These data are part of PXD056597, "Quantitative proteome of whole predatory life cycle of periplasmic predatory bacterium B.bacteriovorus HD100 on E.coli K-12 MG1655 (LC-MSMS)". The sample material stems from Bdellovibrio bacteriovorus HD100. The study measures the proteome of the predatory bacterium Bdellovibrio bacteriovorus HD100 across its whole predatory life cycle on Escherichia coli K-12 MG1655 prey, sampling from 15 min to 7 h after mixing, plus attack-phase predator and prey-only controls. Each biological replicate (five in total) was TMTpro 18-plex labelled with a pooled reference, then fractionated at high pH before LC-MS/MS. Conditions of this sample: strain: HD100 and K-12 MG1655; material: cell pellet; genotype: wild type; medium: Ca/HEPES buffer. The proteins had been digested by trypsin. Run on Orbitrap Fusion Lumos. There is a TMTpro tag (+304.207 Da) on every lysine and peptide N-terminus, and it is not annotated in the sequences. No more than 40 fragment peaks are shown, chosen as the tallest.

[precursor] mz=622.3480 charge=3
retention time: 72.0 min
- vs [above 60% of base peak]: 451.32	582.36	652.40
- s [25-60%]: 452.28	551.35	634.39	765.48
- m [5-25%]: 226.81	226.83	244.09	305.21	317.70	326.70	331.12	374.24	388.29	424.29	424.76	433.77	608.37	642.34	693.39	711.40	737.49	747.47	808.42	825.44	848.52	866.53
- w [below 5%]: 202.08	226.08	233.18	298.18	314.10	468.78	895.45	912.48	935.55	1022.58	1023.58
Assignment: FVTLTSSNEMK (prob. 99%)
PTMs: only the fixed ones
Monoisotopic mass: 1864.0261 Da
Share of listed intensity explained: 84%
Cleavages seen: 10 of 10
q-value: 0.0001
Source protein: Uncharacterized protein (Bd3355, Q6MI24)
Organism: Bdellovibrio bacteriovorus
Neutral mass: 1864.022 Da
Order not fixed by the main ion series: none
Assigned peaks: [(202.08, "internal SN"), (226.08, "internal NE-H2O"), (244.09, "internal NE"), (305.21, "intact tag"), (331.12, "internal SNE"), (424.29, "a1"), (451.32, "y1"), (452.28, "b1"), (551.35, "b2"), (582.36, "y2"), (634.39, "b3-H2O"), (652.40, "b3"), (693.39, "y3-H2O"), (711.40, "y3"), (737.49, "a4"), (747.47, "b4-H2O"), (765.48, "b4"), (808.42, "y4-NH3"), (825.44, "y4"), (848.52, "b5-H2O"), (866.53, "b5"), (895.45, "y5-NH3"), (912.48, "y5"), (935.55, "b6-H2O"), (1022.58, "b7-H2O"), (1023.58, "b7-H2O isotope")]